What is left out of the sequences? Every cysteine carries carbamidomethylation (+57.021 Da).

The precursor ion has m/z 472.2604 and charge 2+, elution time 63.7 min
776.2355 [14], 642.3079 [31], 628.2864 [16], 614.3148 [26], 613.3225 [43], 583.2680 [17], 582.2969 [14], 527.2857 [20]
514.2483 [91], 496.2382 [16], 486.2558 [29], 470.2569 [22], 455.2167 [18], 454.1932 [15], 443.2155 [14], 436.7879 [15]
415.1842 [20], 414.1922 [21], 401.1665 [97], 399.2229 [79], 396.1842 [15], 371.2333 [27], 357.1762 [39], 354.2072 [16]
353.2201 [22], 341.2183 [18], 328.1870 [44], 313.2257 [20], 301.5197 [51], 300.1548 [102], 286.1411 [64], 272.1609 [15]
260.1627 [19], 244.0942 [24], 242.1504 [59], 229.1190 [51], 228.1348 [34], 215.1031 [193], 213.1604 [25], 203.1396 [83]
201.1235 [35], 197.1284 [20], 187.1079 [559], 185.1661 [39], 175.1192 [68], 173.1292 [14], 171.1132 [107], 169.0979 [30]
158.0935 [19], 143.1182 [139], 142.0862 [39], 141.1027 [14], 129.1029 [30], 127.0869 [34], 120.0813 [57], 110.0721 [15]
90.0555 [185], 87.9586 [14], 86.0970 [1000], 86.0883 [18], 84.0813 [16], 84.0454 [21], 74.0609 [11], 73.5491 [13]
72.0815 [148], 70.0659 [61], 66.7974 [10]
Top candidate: DVADLVAGLA (0.99)
Modifications: none | Molecular formula: C41H70N10O15 | Mass error: +4.3 ppm | Matched intensity: 77% | Bond coverage: 8 of 9 | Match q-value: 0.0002 | Protein: Coproheme decarboxylase (chdC, A0ABY6IDR7) | Protein positions: 228-237 | Taxon: Streptomyces peucetius | Order not fixed by the main ion series: D1-V2
Assignments: immonium V 72.0815, immonium L/I 86.0970, y1 90.0555, int. VA-CO 143.1182, int. VA 171.1132, int. LV-CO 185.1661, a2 187.1079, int. DL-CO 201.1235, y2 203.1396, int. LV 213.1604, b2 215.1031, int. VAG 228.1348, int. DL 229.1190, y3-H2O 242.1504, y3 260.1627, b3 286.1411, int. ADL 300.1548, int. DLV 328.1870, int. LVAG 341.2183, int. VADL 399.2229, b4 401.1665, a5 486.2558, b5-H2O 496.2382, b5 514.2483, b6 613.3225

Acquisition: Species: Streptomyces peucetius subsp. caesius. Enzymatic digestion was performed using trypsin. Spectra from Q Exactive HF, fragmentation method HCD.